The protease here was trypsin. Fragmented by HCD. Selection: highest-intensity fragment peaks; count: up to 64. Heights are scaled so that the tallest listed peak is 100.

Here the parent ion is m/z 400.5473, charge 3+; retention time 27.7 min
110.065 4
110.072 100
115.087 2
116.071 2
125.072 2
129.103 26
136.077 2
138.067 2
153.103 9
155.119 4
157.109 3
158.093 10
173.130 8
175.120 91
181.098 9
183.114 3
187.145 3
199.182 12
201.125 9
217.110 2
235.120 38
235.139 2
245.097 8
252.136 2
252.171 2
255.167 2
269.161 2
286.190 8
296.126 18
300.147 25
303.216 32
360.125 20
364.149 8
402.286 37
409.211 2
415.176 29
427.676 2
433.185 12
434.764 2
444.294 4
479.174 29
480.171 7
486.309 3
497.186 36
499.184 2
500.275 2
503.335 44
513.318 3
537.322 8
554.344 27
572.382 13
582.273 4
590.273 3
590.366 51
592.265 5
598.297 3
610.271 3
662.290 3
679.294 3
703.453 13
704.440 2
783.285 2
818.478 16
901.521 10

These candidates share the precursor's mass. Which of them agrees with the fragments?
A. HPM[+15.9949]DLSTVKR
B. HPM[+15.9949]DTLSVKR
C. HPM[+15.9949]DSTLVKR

A, that is, HPM[+15.9949]DLSTVKR. Match counts for b and y ions: 11 for A, 7 for B and 7 for C.

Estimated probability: 99%
Peak annotations: {"imm(H)": 110.072, "y1-H2O": 157.109, "y1-NH3": 158.093, "int(LS-CO)": 173.130, "y1": 175.120, "int(LS-H2O)": 183.114, "int(LS)": 201.125, "b2-H2O": 217.110, "b2": 235.120, "int(PM[+15.9949])": 245.097, "y4++": 252.171, "y2-NH3": 286.190, "y2": 303.216, "int(PM[+15.9949]D)": 360.125, "b3-H2O": 364.149, "y3": 402.286, "b4-CH4SO": 433.185, "b4-H2O": 479.174, "y4-NH3": 486.309, "b4": 497.186, "y4": 503.335, "a5": 582.273, "y5": 590.366, "b5-H2O": 592.265, "b5": 610.271, "b6-H2O": 679.294, "y6": 703.453, "y7": 818.478, "y8-CH4SO": 901.521}